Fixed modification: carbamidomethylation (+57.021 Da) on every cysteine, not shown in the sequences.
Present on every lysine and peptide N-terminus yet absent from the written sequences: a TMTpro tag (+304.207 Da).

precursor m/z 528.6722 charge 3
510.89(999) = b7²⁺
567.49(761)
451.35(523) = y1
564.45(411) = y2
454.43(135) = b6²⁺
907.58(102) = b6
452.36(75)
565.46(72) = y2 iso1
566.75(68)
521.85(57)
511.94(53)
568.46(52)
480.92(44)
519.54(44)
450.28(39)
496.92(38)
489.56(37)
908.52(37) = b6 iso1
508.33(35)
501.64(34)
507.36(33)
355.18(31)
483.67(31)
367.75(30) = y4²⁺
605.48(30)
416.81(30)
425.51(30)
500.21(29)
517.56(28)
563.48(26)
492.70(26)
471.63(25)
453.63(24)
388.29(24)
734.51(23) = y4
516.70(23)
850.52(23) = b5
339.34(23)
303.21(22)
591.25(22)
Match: FSPTLGILK
Probability correct: 99%
Calculated mass: 1582.9944 Da; Error: +0.3 ppm; Matched intensity: 57%; Bond coverage: 4 of 8; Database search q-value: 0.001; Taxon: Homo sapiens; Neutral mass: 1582.995 Da

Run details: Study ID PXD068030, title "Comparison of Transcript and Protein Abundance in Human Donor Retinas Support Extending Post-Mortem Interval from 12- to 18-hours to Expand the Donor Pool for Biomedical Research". Sample species: Homo sapiens. Sample details: material: retina (macular punch inferior to fovea); mixed in multiplex: post-mortem interval 12 h and 18 h, 7 donors; fraction: high pH fraction 40% acetonitrile. The enzyme used for digestion was trypsin. Precursors were fragmented using CID; instrument: Orbitrap Eclipse. Expect fragment mass errors of up to 0.5 m/z.